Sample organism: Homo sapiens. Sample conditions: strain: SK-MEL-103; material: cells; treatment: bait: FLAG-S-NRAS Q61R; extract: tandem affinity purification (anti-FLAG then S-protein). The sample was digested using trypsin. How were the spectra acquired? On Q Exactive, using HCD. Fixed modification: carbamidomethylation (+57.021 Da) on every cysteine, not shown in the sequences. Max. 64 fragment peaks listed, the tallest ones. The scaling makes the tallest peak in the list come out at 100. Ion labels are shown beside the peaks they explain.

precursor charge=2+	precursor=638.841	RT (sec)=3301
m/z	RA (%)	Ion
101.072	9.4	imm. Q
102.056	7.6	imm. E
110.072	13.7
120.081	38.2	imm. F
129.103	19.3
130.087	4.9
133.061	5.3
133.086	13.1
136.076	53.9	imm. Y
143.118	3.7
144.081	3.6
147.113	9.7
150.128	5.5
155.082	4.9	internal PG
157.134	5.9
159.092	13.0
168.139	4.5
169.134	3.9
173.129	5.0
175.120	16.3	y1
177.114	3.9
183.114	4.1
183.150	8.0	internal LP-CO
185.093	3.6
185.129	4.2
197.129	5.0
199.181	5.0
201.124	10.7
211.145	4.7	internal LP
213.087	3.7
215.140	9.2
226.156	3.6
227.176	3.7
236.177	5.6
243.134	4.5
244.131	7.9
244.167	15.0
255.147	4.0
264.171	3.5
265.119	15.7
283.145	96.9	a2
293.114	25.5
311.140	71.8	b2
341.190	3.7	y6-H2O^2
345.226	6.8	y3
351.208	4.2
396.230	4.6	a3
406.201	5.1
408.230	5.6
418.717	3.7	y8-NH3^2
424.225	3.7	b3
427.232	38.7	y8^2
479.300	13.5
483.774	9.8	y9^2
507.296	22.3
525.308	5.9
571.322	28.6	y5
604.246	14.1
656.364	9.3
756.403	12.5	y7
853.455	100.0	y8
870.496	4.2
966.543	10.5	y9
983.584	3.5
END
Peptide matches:
* FYLPGQPEGIR (99%)
Elemental formula: C60H89N15O16; Share of listed intensity explained: 61%; Backbone bonds with an ion: 6 of 10; From protein: CD166 antigen (ALCAM, Q13740); Cleavage: one end was not made by the enzyme